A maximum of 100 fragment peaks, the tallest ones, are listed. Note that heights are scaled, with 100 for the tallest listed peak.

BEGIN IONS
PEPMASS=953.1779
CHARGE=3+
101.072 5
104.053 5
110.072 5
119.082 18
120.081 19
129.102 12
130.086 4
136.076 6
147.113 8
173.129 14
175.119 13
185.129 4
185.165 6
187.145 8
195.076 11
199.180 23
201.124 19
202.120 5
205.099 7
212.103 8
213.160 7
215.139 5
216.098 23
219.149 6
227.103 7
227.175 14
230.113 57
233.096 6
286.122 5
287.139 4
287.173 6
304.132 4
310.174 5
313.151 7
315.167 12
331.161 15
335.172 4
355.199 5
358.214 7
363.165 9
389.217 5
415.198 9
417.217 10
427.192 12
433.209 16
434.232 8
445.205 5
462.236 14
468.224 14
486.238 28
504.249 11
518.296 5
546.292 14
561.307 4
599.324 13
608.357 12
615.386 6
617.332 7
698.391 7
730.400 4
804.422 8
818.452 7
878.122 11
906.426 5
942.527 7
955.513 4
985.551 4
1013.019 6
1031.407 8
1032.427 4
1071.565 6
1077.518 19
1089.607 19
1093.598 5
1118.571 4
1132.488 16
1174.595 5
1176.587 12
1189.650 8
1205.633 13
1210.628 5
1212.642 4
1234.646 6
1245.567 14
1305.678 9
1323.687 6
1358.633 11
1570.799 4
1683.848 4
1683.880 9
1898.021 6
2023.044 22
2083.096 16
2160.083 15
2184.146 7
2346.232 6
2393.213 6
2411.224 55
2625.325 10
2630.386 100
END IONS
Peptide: GAVPIFIHPEIDNELGISHGITLESAK
Confidence in the match: fairly high
Runners-up: none found
Modified residues: none
Elemental formula: C129H205N33O40
Theoretical neutral mass: 2856.5022 Da
Intensity explained: 25%
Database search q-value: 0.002
Protein: Arginine decarboxylase (speA, P21885)
Species: Bacillus subtilis
Measured neutral mass: 2856.512 Da
Cleavage: one end was not made by the enzyme
Order taken from the database: G1-V3, P4-I5, F6-I7, P9-I11, D12-L15, G16-S18, G20-L23, E24-A26
Labelled peaks: y1 = 147.113, y4 = 434.232, y8 = 818.452, y9 = 955.513, y12 = 1212.642, y16 = 1683.848, y19 = 2023.044, y20 = 2160.083, y22^2 = 1210.628, y24 = 2630.386, y1-18 = 129.102, y1-17 = 130.086, y2-17 = 201.124, y3-18 = 287.173, y20-18^2 = 1071.565, a2 = 101.072, internal PIF = 358.214, internal PIFIH = 608.357, Imm-H = 110.072, Imm-F = 120.081

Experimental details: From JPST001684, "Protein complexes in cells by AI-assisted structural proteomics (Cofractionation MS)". The analysed material came from Bacillus subtilis subsp. subtilis str. 168. Experimental condition: strain: 168. The peptides come from proteins digested with trypsin. Spectra from Q Exactive.